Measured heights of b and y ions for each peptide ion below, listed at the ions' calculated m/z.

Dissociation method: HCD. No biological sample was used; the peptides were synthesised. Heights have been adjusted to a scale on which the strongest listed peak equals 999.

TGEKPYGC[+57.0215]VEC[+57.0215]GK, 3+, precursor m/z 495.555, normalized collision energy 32
147.113	380	y1
159.076	326	b2
204.134	317	y2
364.165	526	y3
367.179	78	b7(2+)
376.657	106	y6(2+)
416.214	98	b4
447.195	137	b8(2+)
493.208	836	y4
535.226	239	y9(2+)
592.276	670	y5
599.273	424	y10(2+)
663.794	248	y11(2+)
676.330	162	b6
692.305	999	y12(2+)
733.352	231	b7
752.307	152	y6
809.328	231	y7
893.382	168	b8
1069.444	473	y9

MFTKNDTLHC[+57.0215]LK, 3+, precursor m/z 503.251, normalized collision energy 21
147.113	70	y1
279.116	151	b2
279.147	96	y4(2+)
335.689	20	y5(2+)
386.213	143	y6(2+)
419.692	22	b7(2+)
420.228	56	y3
500.748	33	y8(2+)
544.763	21	b9(2+)
557.286	230	y4
564.795	101	y9(2+)
615.319	999	y10(2+)
670.370	61	y5
681.321	73	b11(2+)
688.853	752	y11(2+)
737.329	81	b6
838.376	98	b7
951.460	25	b8
1000.488	59	y8

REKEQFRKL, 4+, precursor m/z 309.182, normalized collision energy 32
132.102	167	y1
260.197	125	y2
272.148	159	b4(2+)
282.187	72	y4(2+)
286.151	999	b2
325.510	170	b7(3+)
414.246	347	b3
416.298	165	y3
543.289	300	b4
563.366	458	y4
671.347	147	b5
691.425	132	y5

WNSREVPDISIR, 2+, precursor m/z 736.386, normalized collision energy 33
175.119	306	y1
288.203	32	y2
301.130	46	b2
375.235	43	y3
388.162	11	b3
435.217	5	b7(2+)
488.319	999	y4
492.730	19	b8(2+)
542.809	18	y9(2+)
544.263	58	b4
549.272	15	b9(2+)
586.325	66	y10(2+)
592.788	22	b10(2+)
603.346	15	y5
643.347	16	y11(2+)
649.330	5	b11(2+)
673.305	47	b5
700.399	223	y6
772.374	90	b6
799.467	91	y7
869.426	8	b7
928.510	88	y8
984.453	728	b8
1097.537	46	b9
1184.569	64	b10
1297.654	55	b11

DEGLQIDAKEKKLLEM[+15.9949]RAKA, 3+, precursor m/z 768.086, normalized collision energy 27
218.150	109	y2
245.077	368	b2
302.098	999	b3
415.182	297	b4
538.318	53	y9(2+)
543.241	167	b5
592.324	81	y5
602.366	114	y10(2+)
656.325	58	b6
678.362	77	b12(2+)
721.366	116	y6
730.935	81	y12(2+)
734.904	150	b13(2+)
766.453	309	y13(2+)
823.967	477	y14(2+)
834.450	159	y7
880.509	588	y15(2+)
944.538	798	y16(2+)
947.534	180	y8
1001.080	106	y17(2+)
1029.591	428	y18(2+)
1075.629	74	y9

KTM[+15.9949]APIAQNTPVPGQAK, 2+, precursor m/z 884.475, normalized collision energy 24
147.113	26	y1
218.150	45	y2
346.208	19	y3
377.185	29	b3
403.230	24	y4
448.222	126	b4
500.283	999	y5
658.359	69	b6
660.867	59	y13(2+)
696.404	194	y7
729.396	52	b7
769.903	46	y15(2+)
775.903	43	b15(2+)
797.452	53	y8
811.422	79	b16(2+)
820.427	122	y16(2+)
857.455	40	b8
911.495	68	y9
971.498	43	b9
1039.553	68	y10
1072.546	123	b10
1110.590	94	y11
1223.674	32	y12
1268.667	518	b12
1320.727	265	y13
1391.764	45	y14
1621.837	16	b16
1639.847	18	y16

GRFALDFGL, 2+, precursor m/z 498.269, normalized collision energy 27
132.102	408	y1
189.123	589	y2
214.130	20	b2
273.163	4	b5(2+)
330.677	27	b6(2+)
336.192	99	y3
361.198	15	b3
404.211	37	b7(2+)
432.235	59	b4
432.722	50	b8(2+)
451.219	14	y4
545.319	169	b5
564.303	6	y5
660.346	999	b6
807.415	545	b7
864.436	675	b8

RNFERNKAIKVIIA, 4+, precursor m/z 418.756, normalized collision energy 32
203.139	260	y2
271.151	44	b2
339.518	167	b8(3+)
352.185	64	b5(2+)
409.207	85	b6(2+)
418.220	252	b3
419.911	336	b10(3+)
452.933	768	b11(3+)
473.254	276	b7(2+)
490.628	613	b12(3+)
508.773	92	b8(2+)
547.262	45	b4
565.315	228	b9(2+)
629.362	999	b10(2+)
678.897	860	b11(2+)
735.439	139	b12(2+)

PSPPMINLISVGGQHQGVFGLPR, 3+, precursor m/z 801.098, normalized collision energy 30
175.119	166	y1
272.172	392	y2
282.145	100	b3
385.256	70	y3
442.277	215	y4
505.780	532	y9(2+)
510.238	59	b5
589.346	492	y5
598.320	148	y11(2+)
623.322	127	b6
626.831	362	y12(2+)
676.365	237	y13(2+)
688.414	128	y6
719.881	571	y14(2+)
745.436	991	y7
776.423	558	y15(2+)
832.965	229	y16(2+)
850.449	78	b8
873.494	558	y8
889.987	556	y17(2+)
946.529	362	y18(2+)
1010.553	243	y9
1012.049	224	y19(2+)
1060.575	999	y20(2+)
1109.102	685	y21(2+)
1152.618	164	y22(2+)
1195.633	100	y11
1252.655	358	y12
1438.755	264	y14
1551.839	76	y15